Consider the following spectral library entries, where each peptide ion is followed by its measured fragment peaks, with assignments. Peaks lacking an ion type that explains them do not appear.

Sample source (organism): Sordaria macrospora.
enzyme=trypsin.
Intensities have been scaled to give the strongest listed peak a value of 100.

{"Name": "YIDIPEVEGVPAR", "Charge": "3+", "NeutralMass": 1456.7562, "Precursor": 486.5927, "mz_array": [136.076, 169.097, 175.119, 199.109, 201.123, 227.103, 229.120, 246.156, 249.159, 277.154, 326.179, 343.208, 392.181, 442.279, 455.213, 468.246, 477.268, 499.299, 505.264, 602.322, 610.331, 628.341, 727.410, 731.360], "intensity_array": [30, 4, 25, 8, 10, 37, 7, 6, 24, 16, 35, 100, 68, 4, 7, 14, 22, 96, 22, 7, 18, 65, 12, 8], "annotation": ["Y immonium", "internal PA", "y1", "internal PE-CO", "internal ID-CO", "internal PE", "internal ID", "y2", "a2", "b2", "y3-NH3", "y3", "b3", "y4", "internal DIPE", "y9-H2O++", "a4", "y5", "b4", "b5", "y6-H2O", "y6", "y7", "b6"]}
Est. probability: 99%

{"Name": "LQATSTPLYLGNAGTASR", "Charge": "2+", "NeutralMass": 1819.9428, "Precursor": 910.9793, "mz_array": [173.092, 175.119, 200.103, 225.123, 242.149, 283.140, 301.150, 313.186, 396.225, 414.234, 483.256, 491.256, 562.294, 584.304, 602.317, 610.322, 676.331, 733.359, 846.441, 1009.506, 1122.590, 1219.642, 1320.688, 1407.719, 1508.770, 1579.808], "intensity_array": [2, 1, 2, 3, 17, 2, 1, 7, 3, 4, 2, 3, 3, 3, 1, 2, 2, 17, 14, 13, 4, 100, 16, 17, 11, 17], "annotation": ["internal AT", "y1", "internal QA", "b2-NH3", "b2", "internal QAT-H2O", "internal QAT", "b3", "b4-H2O", "b4", "b5-H2O", "y5", "y6", "b6-H2O", "b6", "y12++", "y7", "y8", "y9", "y10", "y11", "y12", "y13", "y14", "y15", "y16"]}
Est. probability: 99%

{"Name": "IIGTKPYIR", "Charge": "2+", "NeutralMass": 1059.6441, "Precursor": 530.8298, "mz_array": [74.060, 84.081, 86.097, 136.075, 159.076, 175.119, 199.180, 212.139, 227.175, 230.150, 284.197, 338.711, 367.235, 417.745, 465.282, 474.286, 521.822, 548.319, 676.414, 777.465, 816.468, 834.482, 947.573], "intensity_array": [2, 5, 75, 2, 3, 11, 60, 2, 14, 3, 4, 2, 2, 15, 4, 23, 3, 51, 14, 6, 6, 100, 8], "annotation": ["T immonium", "K-NH3 immonium", "L/I immonium", "Y immonium", "internal GT", "y1", "a2", "internal TK-H2O", "b2", "internal TK", "b3", "y5++", "b4-H2O", "y7++", "y8-H2O++", "y8++", "precursor-H2O++", "y4", "y5", "y6", "y7-H2O", "y7", "y8"]}
Est. probability: 99%

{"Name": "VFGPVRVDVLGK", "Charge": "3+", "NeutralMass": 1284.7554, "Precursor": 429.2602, "mz_array": [129.102, 130.086, 147.113, 186.124, 187.108, 204.134, 219.149, 247.144, 317.218, 416.287, 491.804, 870.482, 1039.625, 1186.691], "intensity_array": [37, 18, 23, 18, 5, 69, 76, 12, 15, 16, 15, 23, 100, 69], "annotation": ["y1-H2O", "y1-NH3", "y1", "y2-H2O", "y2-NH3", "y2", "a2", "b2", "y3", "y4", "y9++", "b8", "y10", "y11"]}
Est. probability: 99%